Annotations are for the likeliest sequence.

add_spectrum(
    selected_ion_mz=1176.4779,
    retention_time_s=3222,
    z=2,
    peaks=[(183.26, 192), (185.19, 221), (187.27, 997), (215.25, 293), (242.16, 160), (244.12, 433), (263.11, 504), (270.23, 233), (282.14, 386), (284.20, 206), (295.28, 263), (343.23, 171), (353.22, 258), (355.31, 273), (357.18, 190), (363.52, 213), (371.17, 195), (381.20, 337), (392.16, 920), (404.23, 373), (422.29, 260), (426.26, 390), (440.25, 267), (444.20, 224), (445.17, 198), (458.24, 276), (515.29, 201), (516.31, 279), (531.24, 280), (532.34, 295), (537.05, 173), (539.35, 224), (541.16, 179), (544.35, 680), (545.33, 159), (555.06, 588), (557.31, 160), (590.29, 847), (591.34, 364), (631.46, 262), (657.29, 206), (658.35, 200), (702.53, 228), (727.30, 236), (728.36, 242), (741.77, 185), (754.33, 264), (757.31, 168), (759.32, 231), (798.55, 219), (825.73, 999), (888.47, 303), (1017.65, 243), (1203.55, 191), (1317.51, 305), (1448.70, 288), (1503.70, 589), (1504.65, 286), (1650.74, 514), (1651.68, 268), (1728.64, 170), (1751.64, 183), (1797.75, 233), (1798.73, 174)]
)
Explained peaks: 244.12: y2; 404.23: y3; 532.34: y4; 631.46: y5; 759.32: y6; 888.47: y7; 1017.65: y8; 1203.55: y9; 1503.70: y12; 1650.74: y13; 825.73: y13++; 1797.75: y14; 263.11: b2; 392.16: b3; 555.06: b4; 515.29: y4-NH3; 1317.51: y10 or b10-H2O; 1504.65: y12 iso1; 1651.68: y13 iso1; 1798.73: y14 iso1
Candidates, best first:
1) DM[Oxidation]EYFFGENWEEQVQC[Carbamidomethyl]PK - 99%
Mods: oxidation on M2 and carbamidomethylation on C16
Formula: C104H142N24O35S2
Theoretical neutral mass: 2350.9511 Da
Error: -4.2 ppm
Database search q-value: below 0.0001
Organism: Homo sapiens
Measured neutral mass: 2350.941 Da
Residues whose order the peaks leave open: D1-M2, G7-N9, P17-K18

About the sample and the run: Organisms in this study: Homo sapiens and Human coronavirus OC43. The sample: strain: HEK293; material: cells. Digestion: trypsin. Instrument: Orbitrap Fusion Lumos; fragmentation: HCD. Fragment masses are of low resolution, good to about 0.5 m/z.